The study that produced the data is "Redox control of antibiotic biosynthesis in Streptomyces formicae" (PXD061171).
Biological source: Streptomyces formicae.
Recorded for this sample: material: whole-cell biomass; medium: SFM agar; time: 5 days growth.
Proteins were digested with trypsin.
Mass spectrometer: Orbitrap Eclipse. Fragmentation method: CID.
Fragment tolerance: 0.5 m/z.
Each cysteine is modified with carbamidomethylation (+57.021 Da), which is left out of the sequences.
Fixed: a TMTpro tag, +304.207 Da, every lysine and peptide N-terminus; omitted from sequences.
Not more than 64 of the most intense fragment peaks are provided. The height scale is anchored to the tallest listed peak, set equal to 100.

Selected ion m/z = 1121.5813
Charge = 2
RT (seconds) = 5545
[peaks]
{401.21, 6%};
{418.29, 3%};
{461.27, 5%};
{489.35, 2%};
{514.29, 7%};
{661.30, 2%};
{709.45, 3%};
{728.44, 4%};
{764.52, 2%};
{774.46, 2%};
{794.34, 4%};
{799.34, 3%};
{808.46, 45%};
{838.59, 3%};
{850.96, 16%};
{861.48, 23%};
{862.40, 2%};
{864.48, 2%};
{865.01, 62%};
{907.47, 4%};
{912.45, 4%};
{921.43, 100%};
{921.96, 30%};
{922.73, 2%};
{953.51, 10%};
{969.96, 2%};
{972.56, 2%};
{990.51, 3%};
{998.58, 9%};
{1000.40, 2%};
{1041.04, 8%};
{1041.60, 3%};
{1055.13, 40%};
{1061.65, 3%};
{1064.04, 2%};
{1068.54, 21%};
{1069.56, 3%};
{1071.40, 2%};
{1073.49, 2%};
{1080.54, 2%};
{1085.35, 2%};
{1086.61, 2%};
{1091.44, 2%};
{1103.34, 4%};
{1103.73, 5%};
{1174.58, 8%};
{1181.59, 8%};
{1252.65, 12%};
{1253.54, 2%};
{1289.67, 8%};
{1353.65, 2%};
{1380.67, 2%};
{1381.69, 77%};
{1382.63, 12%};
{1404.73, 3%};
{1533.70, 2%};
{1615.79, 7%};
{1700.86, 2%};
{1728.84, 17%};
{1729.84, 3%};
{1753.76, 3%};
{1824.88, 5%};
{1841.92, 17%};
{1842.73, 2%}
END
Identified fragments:
- y4, 401.21
- y5, 514.29
- y7, 764.52
- y8, 861.48
- y9, 990.51
- y10, 1061.65
- y11, 1174.58
- y12, 1289.67
- y13, 1404.73
- y14, 1533.70
- y16, 1753.76
- y17, 1824.88
- b1, 418.29
- b2, 489.35
- b4, 709.45
- b5, 838.59
- b6, 953.51
- b7, 1068.54
- b8, 1181.59
- b9, 1252.65
- b10, 1381.69
- b12, 1615.79
- b12 2+, 808.46
- b13, 1728.84
- b13 2+, 865.01
- b14, 1841.92
- b14 2+, 921.43
- b16 2+, 998.58
- b17 2+, 1055.13
- y9-H2O, 972.56
- a2, 461.27
- a10, 1353.65
- y8 isotope, 862.40
- b7 isotope, 1069.56
- b9 isotope, 1253.54
- b10 isotope, 1382.63
- b13 isotope, 1729.84
- b14 isotope, 1842.73
First choice: LAGYEDDLAEPHILPGID, 99%
Calculated monoisotopic mass: 2241.1490 Da
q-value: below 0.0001
Species: Streptomyces formicae
Residues whose order the peaks leave open: G3-Y4, P15-G16